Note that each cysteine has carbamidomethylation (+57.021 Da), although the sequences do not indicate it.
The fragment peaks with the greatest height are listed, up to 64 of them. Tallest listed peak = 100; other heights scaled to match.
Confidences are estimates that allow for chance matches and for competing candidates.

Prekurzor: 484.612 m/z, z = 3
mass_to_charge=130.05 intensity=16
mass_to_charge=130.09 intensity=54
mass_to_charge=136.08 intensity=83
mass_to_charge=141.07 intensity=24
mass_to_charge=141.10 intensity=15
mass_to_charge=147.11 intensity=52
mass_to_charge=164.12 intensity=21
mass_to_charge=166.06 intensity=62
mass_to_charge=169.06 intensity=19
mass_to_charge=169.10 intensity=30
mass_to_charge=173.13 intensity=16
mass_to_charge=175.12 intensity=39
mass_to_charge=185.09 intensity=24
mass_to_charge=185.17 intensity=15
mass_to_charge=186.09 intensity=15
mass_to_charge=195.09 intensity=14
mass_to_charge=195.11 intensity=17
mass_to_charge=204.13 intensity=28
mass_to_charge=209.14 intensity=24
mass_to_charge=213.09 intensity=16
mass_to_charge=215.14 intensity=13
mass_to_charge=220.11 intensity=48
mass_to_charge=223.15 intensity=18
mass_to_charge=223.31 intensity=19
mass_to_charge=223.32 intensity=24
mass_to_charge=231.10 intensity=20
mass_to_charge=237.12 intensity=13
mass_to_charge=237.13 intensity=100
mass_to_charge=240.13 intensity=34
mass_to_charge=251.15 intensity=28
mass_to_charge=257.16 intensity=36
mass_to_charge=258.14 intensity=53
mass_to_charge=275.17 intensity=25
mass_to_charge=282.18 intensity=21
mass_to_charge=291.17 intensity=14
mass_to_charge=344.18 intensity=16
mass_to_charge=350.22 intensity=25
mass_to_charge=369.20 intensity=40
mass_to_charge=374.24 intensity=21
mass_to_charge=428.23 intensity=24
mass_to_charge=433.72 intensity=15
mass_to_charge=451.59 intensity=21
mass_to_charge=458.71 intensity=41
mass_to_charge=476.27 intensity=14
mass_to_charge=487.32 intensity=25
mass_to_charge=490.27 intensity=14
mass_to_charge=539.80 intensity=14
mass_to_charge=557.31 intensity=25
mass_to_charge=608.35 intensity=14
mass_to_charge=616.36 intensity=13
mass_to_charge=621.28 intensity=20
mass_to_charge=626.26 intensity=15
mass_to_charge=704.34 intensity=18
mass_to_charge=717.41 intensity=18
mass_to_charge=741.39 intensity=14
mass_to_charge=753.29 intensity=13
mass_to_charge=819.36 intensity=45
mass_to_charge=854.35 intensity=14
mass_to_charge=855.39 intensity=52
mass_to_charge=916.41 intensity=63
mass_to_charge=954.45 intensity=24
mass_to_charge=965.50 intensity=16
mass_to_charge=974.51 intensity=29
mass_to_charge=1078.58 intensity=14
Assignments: 237.13 is b2; 130.09 is y1-17; 258.14 is y2-17; 147.11 is y1; 257.16 is y2-18; 974.51 is y8; 275.17 is y2; 487.32 is y4; 350.22 is b3; 209.14 is a2; 451.59 is y11^3; 374.24 is y3; 717.41 is y6; 344.18 is internal-TEL; 965.50 is b8; 539.80 is b9^2; 1078.58 is b9; 608.35 is y10^2; 616.36 is y5
Top hit: VHLKEQTELVQK
Confidence: confident
Close rivals: none
Share of listed intensity explained: 33%
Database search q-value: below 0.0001
Species: Cajanus cajan
Precursor neutral mass: 1450.814 Da
Residues whose order the peaks leave open: E5-Q6
Likely interfering peptide: ANSTYPDEFHGSK, 3+, precursor 484.88. Ions: 186.09 is b2; 291.17 is y3; 428.23 is y4; 704.34 is y6; 819.36 is y7; 916.41 is y8

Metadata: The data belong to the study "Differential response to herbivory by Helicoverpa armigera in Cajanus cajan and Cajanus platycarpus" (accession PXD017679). The sample was prepared from Cajanus cajan. Sample conditions: material: leaf. Enzyme: trypsin. Measurements were performed with Q Exactive HF as the instrument.